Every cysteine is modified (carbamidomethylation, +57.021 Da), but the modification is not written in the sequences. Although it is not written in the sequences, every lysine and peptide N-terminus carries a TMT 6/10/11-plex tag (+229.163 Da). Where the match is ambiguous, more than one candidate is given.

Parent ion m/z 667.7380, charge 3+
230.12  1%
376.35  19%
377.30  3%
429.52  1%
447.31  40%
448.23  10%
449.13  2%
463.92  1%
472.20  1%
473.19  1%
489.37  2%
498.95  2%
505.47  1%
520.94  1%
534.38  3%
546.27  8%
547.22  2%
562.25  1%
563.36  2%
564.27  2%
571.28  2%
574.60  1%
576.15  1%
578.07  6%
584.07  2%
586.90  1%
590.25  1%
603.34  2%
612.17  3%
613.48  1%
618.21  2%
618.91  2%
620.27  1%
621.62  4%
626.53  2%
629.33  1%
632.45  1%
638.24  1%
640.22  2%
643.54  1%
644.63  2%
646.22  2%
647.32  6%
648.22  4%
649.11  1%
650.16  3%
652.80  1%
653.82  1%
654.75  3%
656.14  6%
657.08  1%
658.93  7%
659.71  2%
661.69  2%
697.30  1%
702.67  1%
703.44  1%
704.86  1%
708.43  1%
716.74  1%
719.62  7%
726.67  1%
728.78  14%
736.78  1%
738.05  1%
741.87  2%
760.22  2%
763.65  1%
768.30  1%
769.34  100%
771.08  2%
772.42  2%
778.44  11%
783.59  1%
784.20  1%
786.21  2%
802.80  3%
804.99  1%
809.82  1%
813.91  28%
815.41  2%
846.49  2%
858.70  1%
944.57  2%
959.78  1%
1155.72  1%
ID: EIVSQTGPISLTVAK
Match probability: 0.99
Mods: only the fixed ones
Molecular formula: C84[13C]8H159N19[15N]2O27
Calculated monoisotopic mass: 2000.1923 Da
Mass error: -0.1 ppm
Bonds covered: 5 of 14
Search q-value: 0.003
Stretches of unproven order: E1-V3, S4-L11
Fragment assignments: 376.35 -> y1, 447.31 -> y2, 546.27 -> y3, 647.32 -> y4, 571.28 -> b3, 728.78 -> b12²⁺, 778.44 -> b13²⁺, 813.91 -> b14²⁺, 769.34 -> b5-NH3 or b13-H2O²⁺, 661.69 -> parent-H2O³⁺, 377.30 -> y1 isotope, 448.23 -> y2 isotope, 547.22 -> y3 isotope

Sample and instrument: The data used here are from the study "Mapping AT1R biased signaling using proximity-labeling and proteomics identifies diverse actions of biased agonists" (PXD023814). The sample comes from Homo sapiens. Enzyme: trypsin. Peptide fragmentation: CID. MS2 resolution: low (0.5 m/z tolerance).